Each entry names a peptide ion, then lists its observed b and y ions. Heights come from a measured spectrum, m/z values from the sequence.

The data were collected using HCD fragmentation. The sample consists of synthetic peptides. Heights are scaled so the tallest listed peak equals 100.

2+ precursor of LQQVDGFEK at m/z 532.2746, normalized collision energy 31
147.113 37 y1
242.150 79 b2
276.155 46 y2
298.140 1 y5²⁺
370.208 19 b3
423.224 8 y3
475.733 1 y8²⁺
480.245 47 y4
595.272 35 y5
694.341 41 y6
788.394 1 b7
822.399 100 y7
950.458 15 y8

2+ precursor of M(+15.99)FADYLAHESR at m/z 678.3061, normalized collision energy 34
175.119 100 y1
262.151 36 y2
295.111 88 b2
366.148 19 b3
391.194 16 y3
528.253 34 y4
599.290 54 y5
712.374 39 y6
875.437 32 y7
990.464 18 y8
1061.501 32 y9

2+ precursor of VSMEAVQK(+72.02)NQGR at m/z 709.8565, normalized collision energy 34
175.119 35 y1
187.108 14 b2
232.140 23 y2
360.199 11 y3
401.712 4 y6²⁺
447.191 5 b4
474.242 26 y4
518.228 12 b5
674.358 49 y5
802.417 100 y6
901.485 87 y7
972.522 88 y8
1101.565 51 y9
1232.605 23 y10
1319.637 13 y11